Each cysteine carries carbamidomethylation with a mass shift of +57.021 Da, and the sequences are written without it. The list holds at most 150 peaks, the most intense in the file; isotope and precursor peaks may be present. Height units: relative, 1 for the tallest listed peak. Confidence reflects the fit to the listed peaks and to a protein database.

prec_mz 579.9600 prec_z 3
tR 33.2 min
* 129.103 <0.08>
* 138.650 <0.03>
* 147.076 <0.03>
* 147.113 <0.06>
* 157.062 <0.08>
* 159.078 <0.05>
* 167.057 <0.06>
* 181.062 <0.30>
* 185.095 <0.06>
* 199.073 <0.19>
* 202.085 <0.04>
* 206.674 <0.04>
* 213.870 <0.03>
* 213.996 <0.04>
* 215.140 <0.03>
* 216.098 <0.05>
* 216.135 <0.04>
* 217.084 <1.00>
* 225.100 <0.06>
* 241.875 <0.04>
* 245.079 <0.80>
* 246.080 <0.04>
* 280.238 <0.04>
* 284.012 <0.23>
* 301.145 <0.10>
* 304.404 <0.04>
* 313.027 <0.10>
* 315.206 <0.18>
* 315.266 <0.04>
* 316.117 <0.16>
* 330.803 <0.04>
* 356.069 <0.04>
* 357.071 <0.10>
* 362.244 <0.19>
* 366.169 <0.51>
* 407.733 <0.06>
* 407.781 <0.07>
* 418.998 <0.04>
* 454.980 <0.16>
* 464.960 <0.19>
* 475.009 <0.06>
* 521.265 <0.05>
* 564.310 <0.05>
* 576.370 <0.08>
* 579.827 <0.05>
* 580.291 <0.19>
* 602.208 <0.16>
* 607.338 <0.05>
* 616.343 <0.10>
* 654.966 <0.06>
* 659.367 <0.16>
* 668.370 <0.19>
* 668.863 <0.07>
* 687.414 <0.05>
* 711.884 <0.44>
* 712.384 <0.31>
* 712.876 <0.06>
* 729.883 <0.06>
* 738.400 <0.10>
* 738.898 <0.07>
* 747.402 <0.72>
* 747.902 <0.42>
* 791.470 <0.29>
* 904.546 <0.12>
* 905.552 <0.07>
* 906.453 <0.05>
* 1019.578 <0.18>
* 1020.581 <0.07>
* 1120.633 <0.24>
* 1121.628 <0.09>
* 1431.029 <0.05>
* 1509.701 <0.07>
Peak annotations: 147.113 (y1 +K); 362.244 (y3 +SK); 791.470 (y7); 1019.578 (y9 +DL); 1120.633 (y10 +T); 668.370 (y12++ +SQ); 711.884 (y13++ +S); 747.402 (y14++ +A); 245.079 (b2 +DE); 316.117 (b3 +A); 129.103 (y1-H2O); 687.414 (y6-NH3); 659.367 (y12-H2O++); 738.400 (y14-H2O++); 217.084 (a2); 159.078 (int AS); 215.140 (int TI); 216.098 (int SQ); 216.135 (int SK); 246.080 (b2 isotope); 712.384 (y13++ isotope); 738.898 (y14-H2O++ isotope); 747.902 (y14++ isotope); 1020.581 (y9 isotope); 1121.628 (y10 isotope)
Top candidate: DEASSQTDLSQTISKK (prob. 99%)
Calculated monoisotopic mass: 1736.8428 Da | Mass error: +8.8 ppm | Intensity explained: 57% | Protein: Torsin-1A-interacting protein 1 (TOR1AIP1, Q5JTV8) | Residues: 160-175 | Species: Homo sapiens | Precursor neutral mass: 1736.858 Da | Stretches of unproven order: D1-E2, S5-Q6, D8-L9, S10-I13, S14-K15

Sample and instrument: The sample originates from Homo sapiens. MS2 fragmentation method: HCD.